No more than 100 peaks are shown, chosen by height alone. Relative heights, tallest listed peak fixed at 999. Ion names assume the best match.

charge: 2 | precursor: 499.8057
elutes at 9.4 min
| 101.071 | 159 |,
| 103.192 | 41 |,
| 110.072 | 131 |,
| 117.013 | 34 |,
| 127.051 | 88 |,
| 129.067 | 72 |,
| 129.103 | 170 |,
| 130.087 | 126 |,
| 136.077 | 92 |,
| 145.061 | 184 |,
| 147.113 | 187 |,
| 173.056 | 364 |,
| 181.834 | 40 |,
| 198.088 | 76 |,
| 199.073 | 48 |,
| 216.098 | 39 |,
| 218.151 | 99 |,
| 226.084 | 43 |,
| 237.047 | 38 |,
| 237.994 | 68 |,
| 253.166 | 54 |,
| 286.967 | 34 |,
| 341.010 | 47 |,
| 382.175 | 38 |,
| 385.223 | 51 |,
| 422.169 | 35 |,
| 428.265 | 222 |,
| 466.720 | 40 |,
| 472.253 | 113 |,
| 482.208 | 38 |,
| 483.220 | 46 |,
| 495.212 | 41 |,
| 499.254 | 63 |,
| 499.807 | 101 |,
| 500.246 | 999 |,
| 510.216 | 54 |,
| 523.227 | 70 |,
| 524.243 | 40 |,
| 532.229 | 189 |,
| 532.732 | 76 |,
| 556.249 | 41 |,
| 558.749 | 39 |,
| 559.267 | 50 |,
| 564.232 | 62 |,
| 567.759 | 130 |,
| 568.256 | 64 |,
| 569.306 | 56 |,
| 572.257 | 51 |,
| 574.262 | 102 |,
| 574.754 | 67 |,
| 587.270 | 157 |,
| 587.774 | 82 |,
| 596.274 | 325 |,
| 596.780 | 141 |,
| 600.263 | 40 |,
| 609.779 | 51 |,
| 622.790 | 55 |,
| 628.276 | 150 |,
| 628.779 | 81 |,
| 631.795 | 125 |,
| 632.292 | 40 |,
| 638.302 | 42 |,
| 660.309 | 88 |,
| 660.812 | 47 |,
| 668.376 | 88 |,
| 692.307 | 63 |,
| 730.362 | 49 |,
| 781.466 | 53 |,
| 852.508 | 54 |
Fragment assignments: 147.113 y1 +K, 218.151 y2 +A, 472.253 b4, 569.306 b5 +P, 668.376 b6 +V, 781.466 b7 +L, 852.508 b8 +A, 129.103 y1-H2O, 130.087 y1-NH3, 253.166 b2-NH3, 499.807 prec++
Candidate peptides:
- IRSDPVLAK (99%)
Mods: none
Chemical formula: C44H79N13O13
Backbone bonds with an ion: 5 of 8
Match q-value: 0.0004
Protein: Mitochondrial import receptor subunit TOM70 (TOM70, P07213)
Residues: 594-602
Taxon: Saccharomyces cerevisiae
Precursor neutral mass: 997.597 Da
Stretches of unproven order: I1-D4

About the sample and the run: The origin of the sample is Saccharomyces cerevisiae. Proteins were proteolysed with trypsin. Fragment ions were generated by HCD.